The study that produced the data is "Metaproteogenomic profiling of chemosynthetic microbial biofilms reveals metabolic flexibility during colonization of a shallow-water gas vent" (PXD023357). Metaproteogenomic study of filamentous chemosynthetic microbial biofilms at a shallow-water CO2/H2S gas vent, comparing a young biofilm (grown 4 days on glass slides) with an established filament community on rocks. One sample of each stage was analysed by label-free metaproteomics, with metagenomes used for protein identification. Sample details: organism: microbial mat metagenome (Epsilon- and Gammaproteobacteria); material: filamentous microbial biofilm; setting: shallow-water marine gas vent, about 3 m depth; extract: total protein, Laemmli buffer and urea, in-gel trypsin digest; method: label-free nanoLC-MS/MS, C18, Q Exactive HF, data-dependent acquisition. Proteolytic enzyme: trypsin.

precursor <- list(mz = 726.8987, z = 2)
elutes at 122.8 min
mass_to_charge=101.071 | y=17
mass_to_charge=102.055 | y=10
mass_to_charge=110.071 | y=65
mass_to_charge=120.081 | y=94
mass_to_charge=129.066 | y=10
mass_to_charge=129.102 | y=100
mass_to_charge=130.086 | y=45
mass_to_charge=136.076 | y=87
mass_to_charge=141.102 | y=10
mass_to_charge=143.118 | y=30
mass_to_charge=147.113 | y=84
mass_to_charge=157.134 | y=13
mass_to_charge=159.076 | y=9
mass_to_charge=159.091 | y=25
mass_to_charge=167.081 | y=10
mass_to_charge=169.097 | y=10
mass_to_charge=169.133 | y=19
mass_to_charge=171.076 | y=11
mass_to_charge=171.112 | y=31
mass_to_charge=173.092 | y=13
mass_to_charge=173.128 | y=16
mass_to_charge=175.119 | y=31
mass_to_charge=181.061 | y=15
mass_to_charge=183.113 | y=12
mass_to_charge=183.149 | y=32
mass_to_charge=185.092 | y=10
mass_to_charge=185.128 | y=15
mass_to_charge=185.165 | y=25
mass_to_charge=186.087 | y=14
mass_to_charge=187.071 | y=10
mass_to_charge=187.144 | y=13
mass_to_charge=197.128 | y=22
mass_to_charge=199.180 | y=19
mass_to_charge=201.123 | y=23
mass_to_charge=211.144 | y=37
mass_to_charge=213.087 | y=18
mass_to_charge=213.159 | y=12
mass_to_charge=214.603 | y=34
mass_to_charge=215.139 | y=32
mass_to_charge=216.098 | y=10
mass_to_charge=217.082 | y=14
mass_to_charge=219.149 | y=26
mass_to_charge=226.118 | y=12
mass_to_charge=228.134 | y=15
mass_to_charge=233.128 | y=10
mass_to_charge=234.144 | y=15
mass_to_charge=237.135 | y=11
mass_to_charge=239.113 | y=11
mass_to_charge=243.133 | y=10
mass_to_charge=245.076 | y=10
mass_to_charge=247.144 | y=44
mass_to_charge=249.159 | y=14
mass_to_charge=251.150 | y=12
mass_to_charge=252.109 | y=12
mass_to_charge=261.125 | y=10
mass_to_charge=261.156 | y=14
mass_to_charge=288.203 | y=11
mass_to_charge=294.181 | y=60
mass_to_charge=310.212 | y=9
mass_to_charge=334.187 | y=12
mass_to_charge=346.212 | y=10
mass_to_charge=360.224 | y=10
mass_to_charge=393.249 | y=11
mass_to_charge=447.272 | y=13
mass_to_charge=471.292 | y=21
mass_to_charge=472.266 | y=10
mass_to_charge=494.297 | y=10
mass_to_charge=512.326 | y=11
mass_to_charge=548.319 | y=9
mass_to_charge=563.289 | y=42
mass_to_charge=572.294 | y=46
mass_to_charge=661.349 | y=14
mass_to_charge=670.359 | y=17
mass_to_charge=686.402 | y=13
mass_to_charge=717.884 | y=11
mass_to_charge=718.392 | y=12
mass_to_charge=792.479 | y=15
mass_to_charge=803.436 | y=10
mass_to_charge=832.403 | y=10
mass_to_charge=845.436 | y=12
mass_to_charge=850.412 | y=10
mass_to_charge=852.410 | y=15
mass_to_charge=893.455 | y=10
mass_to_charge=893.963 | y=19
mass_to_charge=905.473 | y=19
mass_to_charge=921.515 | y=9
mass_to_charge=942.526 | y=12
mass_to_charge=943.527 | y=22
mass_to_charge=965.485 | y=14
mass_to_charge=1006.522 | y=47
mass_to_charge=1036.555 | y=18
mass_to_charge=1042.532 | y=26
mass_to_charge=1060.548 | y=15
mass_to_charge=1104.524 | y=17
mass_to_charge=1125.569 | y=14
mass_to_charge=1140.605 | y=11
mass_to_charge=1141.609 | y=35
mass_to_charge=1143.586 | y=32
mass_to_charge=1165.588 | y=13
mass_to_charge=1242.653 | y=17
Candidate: LPVHTTYFTVFK (0.99)
PTMs: none
Formula: C72H105N15O17
Monoisotopic mass: 1451.7813 Da
Precursor error: +1.1 ppm
Intensity explained: 56%
Bond coverage: 9 of 11
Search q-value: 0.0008
Order not shown by the fragments: T6-F8
Matched peaks: 110.071 (imm(H)), 120.081 (imm(F)), 129.102 (y1-H2O), 130.086 (y1-NH3), 136.076 (imm(Y)), 147.113 (y1), 169.133 (int(PV-CO)), 173.128 (int(TV-CO)), 183.113 (int(TV-H2O)), 183.149 (a2), 197.128 (int(PV)), 201.123 (int(TV)), 211.144 (b2), 219.149 (int(VF-CO)), 237.135 (int(VH)), 239.113 (int(HT)), 247.144 (int(VF)), 294.181 (y2), 310.212 (b3), 334.187 (int(PVH)), 393.249 (y3), 447.272 (b4), 494.297 (y4), 548.319 (b5), 563.289 (y9-H2O++), 572.294 (y9++), 661.349 (y11-H2O++), 670.359 (y11++), 905.473 (y7), 1006.522 (y8), 1042.532 (b9-H2O), 1060.548 (b9), 1125.569 (y9-H2O), 1141.609 (b10-H2O), 1143.586 (y9), 1242.653 (y10)